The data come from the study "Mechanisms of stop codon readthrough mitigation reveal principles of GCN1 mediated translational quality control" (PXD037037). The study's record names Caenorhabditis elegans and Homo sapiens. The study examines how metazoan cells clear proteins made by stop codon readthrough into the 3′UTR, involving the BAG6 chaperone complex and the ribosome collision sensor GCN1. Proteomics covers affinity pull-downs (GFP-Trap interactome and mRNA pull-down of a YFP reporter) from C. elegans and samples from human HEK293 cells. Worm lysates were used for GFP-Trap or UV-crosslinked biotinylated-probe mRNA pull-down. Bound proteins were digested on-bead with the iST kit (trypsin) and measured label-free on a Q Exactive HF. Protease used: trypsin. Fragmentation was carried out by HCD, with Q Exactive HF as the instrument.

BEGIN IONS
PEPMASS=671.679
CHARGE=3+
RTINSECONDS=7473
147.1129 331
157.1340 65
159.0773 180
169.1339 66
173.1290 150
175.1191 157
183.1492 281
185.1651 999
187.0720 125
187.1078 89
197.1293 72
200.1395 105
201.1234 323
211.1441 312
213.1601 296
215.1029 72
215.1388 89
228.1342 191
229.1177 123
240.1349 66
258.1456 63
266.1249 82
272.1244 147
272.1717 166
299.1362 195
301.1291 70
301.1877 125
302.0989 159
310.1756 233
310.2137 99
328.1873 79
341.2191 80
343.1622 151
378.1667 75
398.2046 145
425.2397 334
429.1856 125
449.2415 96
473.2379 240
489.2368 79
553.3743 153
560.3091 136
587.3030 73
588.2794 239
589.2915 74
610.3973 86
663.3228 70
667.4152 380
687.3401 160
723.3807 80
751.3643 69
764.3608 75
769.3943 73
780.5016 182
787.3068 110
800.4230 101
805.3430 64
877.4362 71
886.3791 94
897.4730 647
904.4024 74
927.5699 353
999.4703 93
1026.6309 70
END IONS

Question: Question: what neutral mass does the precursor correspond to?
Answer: By the relation M = (m/z − 1.00728) × 3, M is 2012.015 Da.

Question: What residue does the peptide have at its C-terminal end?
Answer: That is lysine (K).

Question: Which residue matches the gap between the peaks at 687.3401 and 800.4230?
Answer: Taking the difference yields 113.0829, in agreement with leucine or isoleucine (L/I), residue mass 113.0841.

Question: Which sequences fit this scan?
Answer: {"LVQYHQM(ox)TVPLVDYYK": "99%"}

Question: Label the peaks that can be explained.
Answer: 147.11 y(1), 310.18 y(2), 473.24 y(3), 687.34 y(5), 800.42 y(6), 897.47 y(7), 449.24 y(7)++, 213.16 b(2), 341.22 b(3), 769.39 b(6), 999.47 b(8)-H2O, 185.17 a(2), 310.21 internal VPL, 328.19 internal LVD, 378.17 internal VDY, 425.24 internal PLVD, 429.19 internal QYH, 751.36 internal PLVDYY
Probably co-isolated: GTGTVFLGGPPLVK (2+, m/z 671.89): 159.08 b(2), 553.37 y(5), 610.40 y(6), 667.42 y(7), 780.50 y(8), 927.57 y(9), 1026.63 y(10)